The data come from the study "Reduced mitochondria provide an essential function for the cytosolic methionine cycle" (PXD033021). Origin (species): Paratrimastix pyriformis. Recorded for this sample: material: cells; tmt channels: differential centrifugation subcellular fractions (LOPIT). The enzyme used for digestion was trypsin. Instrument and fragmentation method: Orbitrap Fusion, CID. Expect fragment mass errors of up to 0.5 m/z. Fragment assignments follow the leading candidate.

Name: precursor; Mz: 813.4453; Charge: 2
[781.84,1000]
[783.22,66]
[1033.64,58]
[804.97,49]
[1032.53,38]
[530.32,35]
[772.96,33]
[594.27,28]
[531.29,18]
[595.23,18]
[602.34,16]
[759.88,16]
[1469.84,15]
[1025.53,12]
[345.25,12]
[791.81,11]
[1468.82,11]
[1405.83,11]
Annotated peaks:
m/z 594.27: y3
m/z 345.25: b1
m/z 602.34: b4
m/z 1032.53: b8
Likeliest peptide: [TMT6plex]-DTGVTTLDM[Oxidation]AK[TMT6plex]
Conf.: probable, 90%
Modifications: a TMT 6/10/11-plex tag on the N-terminus, oxidation on M9 and a TMT 6/10/11-plex tag on K11
Chemical formula: C63[13C]8H122N14[15N]2O24S
Theoretical neutral mass: 1624.8748 Da
Precursor mass error: +0.8 ppm
Bond coverage: 3 of 10
Measured neutral mass: 1624.876 Da
Residues whose order the peaks leave open: T2-V4, T5-D8, M9-K11